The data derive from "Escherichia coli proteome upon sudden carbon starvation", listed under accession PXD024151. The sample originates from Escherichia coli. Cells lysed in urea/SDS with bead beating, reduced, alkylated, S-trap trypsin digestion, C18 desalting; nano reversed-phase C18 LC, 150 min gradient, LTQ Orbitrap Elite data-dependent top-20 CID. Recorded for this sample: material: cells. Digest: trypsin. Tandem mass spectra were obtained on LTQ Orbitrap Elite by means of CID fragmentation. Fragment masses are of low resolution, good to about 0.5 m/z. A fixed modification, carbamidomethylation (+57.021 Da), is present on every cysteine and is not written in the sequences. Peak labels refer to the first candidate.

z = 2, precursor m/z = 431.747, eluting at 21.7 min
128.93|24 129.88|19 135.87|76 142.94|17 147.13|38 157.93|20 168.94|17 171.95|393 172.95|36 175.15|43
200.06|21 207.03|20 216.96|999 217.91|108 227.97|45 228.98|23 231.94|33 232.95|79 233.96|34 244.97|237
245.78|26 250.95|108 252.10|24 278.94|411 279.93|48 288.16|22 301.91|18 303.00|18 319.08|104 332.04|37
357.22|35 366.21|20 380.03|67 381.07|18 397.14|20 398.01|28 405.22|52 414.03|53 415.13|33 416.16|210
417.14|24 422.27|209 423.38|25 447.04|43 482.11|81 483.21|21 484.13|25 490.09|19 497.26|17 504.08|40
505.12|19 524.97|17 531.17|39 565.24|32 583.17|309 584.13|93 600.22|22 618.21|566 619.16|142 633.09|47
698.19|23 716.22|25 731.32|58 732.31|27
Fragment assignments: y1+ at 147.13, y3+ at 416.16, y4+ at 531.17, y5+ at 618.21, y6+ at 731.32, b2+ at 244.97, b3+ at 332.04, b4+ at 447.04, b6+ at 716.22, y5-H2O+ at 600.22, b6-H2O+ at 698.19, a2+ at 216.96, y3+ isotope at 417.14, y5+ isotope at 619.16, y6+ isotope at 732.31
Top hit: MISDIRK
Certainty: very strong, 99%
Chemical formula: C36H67N11O11S | Bonds covered: 5 of 6 | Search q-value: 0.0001 | Source protein: Ribosome-recycling factor (frr, P0A807) | Species: Escherichia coli | Stretches of unproven order: I5-R6